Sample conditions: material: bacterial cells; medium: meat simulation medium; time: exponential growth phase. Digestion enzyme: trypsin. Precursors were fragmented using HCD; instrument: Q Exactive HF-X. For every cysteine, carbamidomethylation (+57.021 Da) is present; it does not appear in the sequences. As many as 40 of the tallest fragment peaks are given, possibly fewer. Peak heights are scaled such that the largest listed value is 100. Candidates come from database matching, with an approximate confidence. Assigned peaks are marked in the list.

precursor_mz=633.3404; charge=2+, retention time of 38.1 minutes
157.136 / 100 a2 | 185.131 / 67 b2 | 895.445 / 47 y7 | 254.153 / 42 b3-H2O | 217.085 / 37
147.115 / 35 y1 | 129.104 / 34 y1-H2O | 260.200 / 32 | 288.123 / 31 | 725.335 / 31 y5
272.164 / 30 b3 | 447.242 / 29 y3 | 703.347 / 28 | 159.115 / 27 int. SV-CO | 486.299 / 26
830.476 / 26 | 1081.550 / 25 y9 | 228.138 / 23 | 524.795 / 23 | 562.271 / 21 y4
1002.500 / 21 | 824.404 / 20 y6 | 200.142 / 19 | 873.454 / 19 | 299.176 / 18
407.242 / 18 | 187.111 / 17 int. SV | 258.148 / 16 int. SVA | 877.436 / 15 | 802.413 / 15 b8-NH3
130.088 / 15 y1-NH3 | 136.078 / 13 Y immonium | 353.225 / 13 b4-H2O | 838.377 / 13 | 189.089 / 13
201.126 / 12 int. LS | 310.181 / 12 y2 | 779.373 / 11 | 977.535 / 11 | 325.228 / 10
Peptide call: ALSVAVYN[+0.9840]HYK, 99%
Elemental formula: C59H88N14O17; Monoisotopic mass: 1264.6452 Da; Precursor mass error: +16.6 ppm; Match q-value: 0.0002; Order not shown by the fragments: A1-L2